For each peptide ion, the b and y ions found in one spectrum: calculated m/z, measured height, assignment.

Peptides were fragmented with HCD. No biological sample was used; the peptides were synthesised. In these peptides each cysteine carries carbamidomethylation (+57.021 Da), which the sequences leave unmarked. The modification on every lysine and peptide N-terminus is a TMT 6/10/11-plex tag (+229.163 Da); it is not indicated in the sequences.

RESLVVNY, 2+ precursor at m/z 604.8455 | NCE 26
182.081=13 <y1>, 296.124=26 <y2>, 358.219=5 <b4++>, 395.193=6 <y3>, 407.753=31 <b5++>, 457.287=48 <b6++>,
514.309=100 <b7++>, 515.314=30 <b2>, 814.498=29 <b5>, 913.567=47 <b6>, 1027.610=13 <b7>

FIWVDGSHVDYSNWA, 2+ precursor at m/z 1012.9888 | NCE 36
276.134=6 <y2>, 377.239=29 <b1>, 490.323=32 <b2>, 496.217=10 <y8++>, 586.309=44 <b8++>, 635.843=16 <b9++>,
676.402=25 <b3>, 693.356=100 <b10++>, 774.888=8 <b11++>, 775.470=17 <b4>, 818.404=6 <b12++>, 875.425=6 <b13++>,
890.497=34 <b5>, 947.519=18 <b6>, 1034.551=52 <b7>, 1171.610=8 <b8>

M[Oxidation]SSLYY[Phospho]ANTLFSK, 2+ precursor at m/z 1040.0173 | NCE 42
376.276=90 <y1>, 377.206=18 <b1>, 463.308=100 <y2>, 464.238=8 <b2>, 551.270=17 <b3>, 610.376=75 <y3>,
664.354=13 <b4>, 723.460=34 <y4>, 824.508=19 <y5>, 827.417=9 <b5>, 938.551=14 <y6>, 1009.588=15 <y7>,
1070.447=4 <b6>, 1615.797=3 <y11>